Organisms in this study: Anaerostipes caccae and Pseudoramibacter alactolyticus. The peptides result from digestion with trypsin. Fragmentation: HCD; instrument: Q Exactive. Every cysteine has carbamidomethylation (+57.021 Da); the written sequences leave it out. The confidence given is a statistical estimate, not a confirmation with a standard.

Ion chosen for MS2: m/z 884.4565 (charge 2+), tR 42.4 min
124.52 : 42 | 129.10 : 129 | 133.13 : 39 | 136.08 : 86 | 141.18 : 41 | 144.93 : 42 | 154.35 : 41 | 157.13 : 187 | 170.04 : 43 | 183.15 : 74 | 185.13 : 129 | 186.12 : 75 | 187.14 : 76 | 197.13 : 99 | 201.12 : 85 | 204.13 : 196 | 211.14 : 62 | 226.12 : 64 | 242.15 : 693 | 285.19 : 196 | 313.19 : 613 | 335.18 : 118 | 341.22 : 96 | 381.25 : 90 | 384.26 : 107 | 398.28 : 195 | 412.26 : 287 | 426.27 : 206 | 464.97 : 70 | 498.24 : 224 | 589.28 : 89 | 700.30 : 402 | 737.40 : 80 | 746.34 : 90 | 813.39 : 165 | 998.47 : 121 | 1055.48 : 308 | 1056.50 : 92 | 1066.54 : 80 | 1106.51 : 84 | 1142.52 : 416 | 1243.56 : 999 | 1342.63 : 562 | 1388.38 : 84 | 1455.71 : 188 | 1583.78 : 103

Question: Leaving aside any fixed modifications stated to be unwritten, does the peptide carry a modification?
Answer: Modifications to report: none.

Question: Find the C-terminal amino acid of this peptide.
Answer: That is lysine (K).

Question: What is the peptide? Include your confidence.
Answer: AIGALVTSGGQISDYMGK
Est. probability: 99%
Runners-up: none found

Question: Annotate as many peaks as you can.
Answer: 204.13 is y2 | 335.18 is y3 | 498.24 is y4 | 700.30 is y6 | 813.39 is y7 | 998.47 is y9 | 1055.48 is y10 | 1142.52 is y11 | 1243.56 is y12 | 1342.63 is y13 | 1455.71 is y14 | 1583.78 is y16 | 185.13 is b2 | 242.15 is b3 | 313.19 is b4 | 426.27 is b5 | 129.10 is y1-H2O | 186.12 is y2-H2O | 157.13 is a2 | 285.19 is a4 | 398.28 is a5 | 201.12 is int VT | 341.22 is int GALV | 136.08 is Imm-Y

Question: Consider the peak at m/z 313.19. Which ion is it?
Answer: The peak at m/z 313.19 is assigned to b4, which represents the first 4 residues (AIGA), charge 1+.